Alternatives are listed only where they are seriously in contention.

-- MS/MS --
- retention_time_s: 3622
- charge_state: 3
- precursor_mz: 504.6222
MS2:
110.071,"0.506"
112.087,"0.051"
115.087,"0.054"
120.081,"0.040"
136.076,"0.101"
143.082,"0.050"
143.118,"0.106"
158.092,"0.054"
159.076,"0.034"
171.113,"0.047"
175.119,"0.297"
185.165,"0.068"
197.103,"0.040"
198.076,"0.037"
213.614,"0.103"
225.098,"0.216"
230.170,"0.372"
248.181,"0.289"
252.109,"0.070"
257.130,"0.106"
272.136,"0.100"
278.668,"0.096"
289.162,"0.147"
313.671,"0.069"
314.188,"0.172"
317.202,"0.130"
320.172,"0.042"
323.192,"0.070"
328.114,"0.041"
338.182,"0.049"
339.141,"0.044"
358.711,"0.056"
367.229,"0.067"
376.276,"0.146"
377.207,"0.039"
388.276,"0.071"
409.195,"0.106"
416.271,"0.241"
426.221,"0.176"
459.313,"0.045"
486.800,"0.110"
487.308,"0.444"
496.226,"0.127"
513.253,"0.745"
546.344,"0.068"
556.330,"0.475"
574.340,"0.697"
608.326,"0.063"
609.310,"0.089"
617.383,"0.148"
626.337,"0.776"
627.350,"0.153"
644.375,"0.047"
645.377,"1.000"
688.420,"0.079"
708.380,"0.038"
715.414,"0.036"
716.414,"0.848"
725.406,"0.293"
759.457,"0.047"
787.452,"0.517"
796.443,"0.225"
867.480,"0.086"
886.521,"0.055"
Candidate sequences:
1. [TMT6plex]-SVASAAAVLSHNR (prob. 99%)
Modified residues: a TMT 6/10/11-plex tag on the N-terminus
Mass error: +1.9 ppm
Cleavages seen: 12 of 12
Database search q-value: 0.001
Protein: Dolichyl-diphosphooligosaccharide--protein glycosyltransferase subunit 2 (RPN2, P04844)
Taxon: Homo sapiens
Neutral mass: 1510.845 Da
Cleavage: one end was not made by the enzyme
Fragment annotation:
* 110.071 = imm H
* 112.087 = imm R-NH3
* 115.087 = int. AA-CO
* 143.082 = int. AA
* 143.118 = int. VA-CO
* 158.092 = y1-NH3
* 159.076 = int. AS
* 171.113 = int. VA
* 175.119 = y1
* 197.103 = int. SH-CO
* 213.614 = y3++
* 225.098 = int. SH
* 230.170 = intact tag
* 252.109 = int. HN
* 257.130 = y4++
* 272.136 = y2-NH3
* 289.162 = y2
* 313.671 = y5++
* 317.202 = b1
* 320.172 = int. LSH-H2O
* 338.182 = int. LSH
* 339.141 = int. SHN
* 388.276 = a2
* 409.195 = y3-NH3
* 416.271 = b2
* 426.221 = y3
* 459.313 = a3
* 487.308 = b3
* 496.226 = y4-NH3
* 513.253 = y4
* 546.344 = a4
* 556.330 = b4-H2O
* 574.340 = b4
* 608.326 = y5-H2O
* 609.310 = y5-NH3
* 617.383 = a5
* 626.337 = y5
* 645.377 = b5
* 688.420 = a6
* 708.380 = y6-NH3
* 716.414 = b6
* 725.406 = y6
* 759.457 = a7
* 787.452 = b7
* 796.443 = y7
* 867.480 = y8
* 886.521 = b8

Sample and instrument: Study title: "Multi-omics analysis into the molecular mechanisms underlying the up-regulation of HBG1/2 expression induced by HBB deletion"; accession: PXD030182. Sampled organism(s): Homo sapiens. Sample details: strain: HUDEP2; material: cells; mixed conditions: wild type and HBB knockout. Protease used: trypsin. Tandem mass spectra were obtained on LTQ Orbitrap by means of HCD fragmentation.